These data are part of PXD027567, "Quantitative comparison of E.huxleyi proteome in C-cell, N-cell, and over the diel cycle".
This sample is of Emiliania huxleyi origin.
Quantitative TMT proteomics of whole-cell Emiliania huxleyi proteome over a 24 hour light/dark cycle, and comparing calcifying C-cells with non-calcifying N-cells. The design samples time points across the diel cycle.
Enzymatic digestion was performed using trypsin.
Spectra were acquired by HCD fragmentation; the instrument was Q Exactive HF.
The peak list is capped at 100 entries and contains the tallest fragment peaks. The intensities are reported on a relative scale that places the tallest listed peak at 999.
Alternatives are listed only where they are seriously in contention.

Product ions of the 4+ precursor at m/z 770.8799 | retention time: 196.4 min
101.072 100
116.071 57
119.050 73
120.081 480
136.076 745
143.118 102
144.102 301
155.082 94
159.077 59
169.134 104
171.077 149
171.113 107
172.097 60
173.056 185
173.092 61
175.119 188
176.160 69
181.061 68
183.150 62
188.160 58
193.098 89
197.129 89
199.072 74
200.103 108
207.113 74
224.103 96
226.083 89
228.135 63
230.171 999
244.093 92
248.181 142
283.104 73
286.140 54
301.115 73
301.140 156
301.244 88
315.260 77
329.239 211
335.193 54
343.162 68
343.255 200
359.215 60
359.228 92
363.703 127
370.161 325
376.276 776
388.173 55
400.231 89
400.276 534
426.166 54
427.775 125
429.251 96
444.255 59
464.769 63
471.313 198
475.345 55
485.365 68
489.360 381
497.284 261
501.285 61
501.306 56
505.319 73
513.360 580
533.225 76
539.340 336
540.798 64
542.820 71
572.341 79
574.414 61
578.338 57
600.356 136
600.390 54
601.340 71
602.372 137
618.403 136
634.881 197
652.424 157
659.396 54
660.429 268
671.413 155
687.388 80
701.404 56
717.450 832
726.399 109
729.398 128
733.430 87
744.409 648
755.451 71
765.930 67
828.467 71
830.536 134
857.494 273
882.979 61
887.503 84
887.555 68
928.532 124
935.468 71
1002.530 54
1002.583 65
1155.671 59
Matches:
1. [TMT6plex]-VAIFGLGDQAGYGDNFC[Carbamidomethyl]DAM[Oxidation]DELK[TMT6plex] 90%
Molecular formula: C129[13C]8H208N30[15N]2O44S2
Mass error: +7.5 ppm
Bond coverage: 12 of 23
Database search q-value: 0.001
Taxon: Emiliania huxleyi
Measured neutral mass: 3079.490 Da
Annotation: 230.17 is whole tag, 717.45 is b5, 376.28 is y1, 136.08 is Y immonium, 513.36 is b3, 400.28 is b2, 120.08 is F immonium, 489.36 is y2, 660.43 is b4, 329.24 is b1, 618.40 is y3, 830.54 is b6, 101.07 is Q immonium, 301.24 is a1, 733.43 is y4, 887.50 is y6-CH4SO, 301.12 is internal GDQ, 343.16 is internal GLGD, 887.56 is b7, 485.37 is a3, 1002.58 is b8, 228.14 is internal GLG, 286.14 is internal LGD, 600.39 is y3-H2O, 1002.53 is y7-CH4SO